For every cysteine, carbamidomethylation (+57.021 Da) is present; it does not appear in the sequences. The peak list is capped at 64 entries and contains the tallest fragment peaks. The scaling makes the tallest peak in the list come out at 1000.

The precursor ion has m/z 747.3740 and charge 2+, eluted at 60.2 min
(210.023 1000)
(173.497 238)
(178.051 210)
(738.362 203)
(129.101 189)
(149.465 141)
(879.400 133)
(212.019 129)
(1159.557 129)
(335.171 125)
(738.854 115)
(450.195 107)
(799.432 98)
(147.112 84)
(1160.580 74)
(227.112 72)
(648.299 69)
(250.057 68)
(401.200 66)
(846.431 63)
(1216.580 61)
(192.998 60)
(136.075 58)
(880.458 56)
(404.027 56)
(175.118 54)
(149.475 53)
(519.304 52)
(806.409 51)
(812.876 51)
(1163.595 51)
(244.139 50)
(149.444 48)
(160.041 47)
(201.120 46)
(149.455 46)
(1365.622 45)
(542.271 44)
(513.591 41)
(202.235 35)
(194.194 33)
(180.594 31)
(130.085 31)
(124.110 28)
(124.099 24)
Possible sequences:
1. SRPFIASSPTN(deam)GMK (0.85)
Modifications: deamidation on N11
Calculated mass: 1492.7344 Da
Precursor error: -0.6 ppm
Intensity explained: 29%
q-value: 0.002
Species: Mus musculus
Neutral mass: 1492.733 Da
Residues whose order the peaks leave open: S1-R2, P3-S8, P9-T10
Fragment matches:
(210.023 1000) (none)
(173.497 238) (none)
(178.051 210) (none)
(738.362 203) (prec-H2O 2+)
(129.101 189) (y1-H2O)
(149.465 141) (none)
(879.400 133) (none)
(212.019 129) (none)
(1159.557 129) (b11)
(335.171 125) (y3)
(738.854 115) (prec-NH3 2+)
(450.195 107) (y4)
(799.432 98) (none)
(147.112 84) (y1)
(1160.580 74) (none)
(227.112 72) (b2-NH3)
(648.299 69) (y6)
(250.057 68) (none)
(401.200 66) (none)
(846.431 63) (b8)
(1216.580 61) (b12)
(192.998 60) (none)
(136.075 58) (none)
(880.458 56) (none)
(404.027 56) (none)
(175.118 54) (none)
(149.475 53) (none)
(519.304 52) (none)
(806.409 51) (none)
(812.876 51) (none)
(1163.595 51) (none)
(244.139 50) (b2)
(149.444 48) (none)
(160.041 47) (none)
(201.120 46) (none)
(149.455 46) (none)
(1365.622 45) (none)
(542.271 44) (none)
(513.591 41) (none)
(202.235 35) (none)
(194.194 33) (none)
(180.594 31) (none)
(130.085 31) (y1-NH3)
(124.110 28) (none)
(124.099 24) (none)

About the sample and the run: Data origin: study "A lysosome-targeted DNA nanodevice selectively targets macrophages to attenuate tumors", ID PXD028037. The sample material stems from Mus musculus. The study asks why tumor-associated macrophages cross-present antigens poorly, linking this to hyperactive lysosomal cysteine protease activity, and tests a lysosome-targeted DNA nanodevice (E64-DNA) that inhibits these proteases in mouse tumor models. Proteomics compared whole-cell lysates of M1 and M2 bone marrow-derived macrophages and sorted M1-like and M2-like tumor-associated macrophages. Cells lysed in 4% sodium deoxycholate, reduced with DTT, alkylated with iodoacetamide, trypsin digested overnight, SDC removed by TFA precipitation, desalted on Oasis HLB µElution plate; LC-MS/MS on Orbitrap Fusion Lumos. Enzyme used for proteolysis: trypsin. Instrument: Orbitrap Fusion Lumos (fragmentation by HCD).